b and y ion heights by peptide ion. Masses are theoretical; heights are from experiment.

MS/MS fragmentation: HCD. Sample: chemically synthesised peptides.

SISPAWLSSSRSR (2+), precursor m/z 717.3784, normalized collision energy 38
175.119 27 y1
201.123 65 b2
262.151 14 y2
288.155 19 b3
340.178 2 y6 2+
385.208 3 b4
456.245 4 b5
489.759 16 y8 2+
505.284 2 y4
525.278 10 y9 2+
573.804 100 y10 2+
592.316 8 y5
617.320 59 y11 2+
642.325 3 b6
673.862 3 y12 2+
679.348 29 y6
792.432 25 y7
978.512 14 y8
1049.549 10 y9
1146.601 13 y10
1233.633 6 y11

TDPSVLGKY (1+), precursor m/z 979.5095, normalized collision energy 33
217.082 5 b2
310.176 25 y2
314.135 4 b3
367.198 38 y3
401.167 17 b4
480.282 48 y4
500.235 36 b5
579.350 10 y5
613.319 29 b6
666.382 5 y6
670.341 11 b7
763.435 100 y7
878.462 3 y8

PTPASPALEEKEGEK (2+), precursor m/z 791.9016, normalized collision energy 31
147.113 2 y1
199.108 14 b2
296.160 1 b3
333.177 3 y3
367.198 4 b4
454.230 6 b5
462.219 3 y4
516.764 1 y9 2+
565.290 16 y10 2+
590.314 4 y5
608.806 24 y11 2+
644.325 4 y12 2+
692.851 100 y13 2+
719.357 6 y6
743.375 13 y14 2+
848.400 7 y7
864.446 1 b9
961.484 7 y8
1032.521 5 y9
1129.573 50 y10
1216.606 15 y11
1287.643 7 y12
1384.695 19 y13

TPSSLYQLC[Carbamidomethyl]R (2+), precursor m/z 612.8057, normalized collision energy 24
175.119 60 y1
199.108 56 b2
286.140 9 b3
335.150 10 y2
373.172 11 b4
448.234 28 y3
486.256 23 b5
513.755 12 y8 2+
562.282 100 y9 2+
576.292 52 y4
649.319 50 b6
739.356 72 y5
852.440 24 y6
939.472 25 y7
1026.504 26 y8

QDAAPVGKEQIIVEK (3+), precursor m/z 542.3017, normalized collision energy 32
147.113 36 y1
244.093 8 b2
276.155 14 y2
315.130 9 b3
375.224 17 y3
386.167 6 b4
488.308 13 y4
522.308 26 y9 2+
571.843 15 y10 2+
601.392 8 y5
620.369 100 y11 2+
655.888 13 y12 2+
691.406 8 y13 2+
729.451 11 y6
748.920 7 y14 2+
858.493 24 y7
1043.609 25 y9
1142.678 7 y10

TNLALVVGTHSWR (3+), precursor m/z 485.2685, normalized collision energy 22
216.098 56 b2
293.148 1 y4 2+
329.182 16 b3
361.198 1 y2
372.183 7 y6 2+
400.219 5 b4
421.717 20 y7 2+
448.230 5 y3
471.251 40 y8 2+
527.793 89 y9 2+
563.312 100 y10 2+
585.289 3 y4
619.854 100 y11 2+
676.875 16 y12 2+
686.337 4 y5
743.358 16 y6
842.427 14 y7
941.495 4 y8

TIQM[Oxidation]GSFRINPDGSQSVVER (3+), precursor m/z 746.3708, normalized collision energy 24
175.119 5 y1
215.139 31 b2
343.198 17 b3
403.230 5 y3
469.232 4 b8 2+
490.233 11 b4
502.298 3 y4
537.265 51 y10 2+
582.795 20 b10 2+
589.330 13 y5
594.286 10 y11 2+
688.835 5 b12 2+
717.389 4 y6
728.879 12 y13 2+
802.413 15 y14 2+
804.421 4 y7
845.929 9 y15 2+
861.442 17 y8
868.407 3 b16 2+
874.440 63 y16 2+
937.456 2 b8
947.957 84 y17 2+
976.469 6 y9
1011.987 100 y18 2+
1050.540 3 b9
1073.522 37 y10
1164.583 19 b10
1187.565 5 y11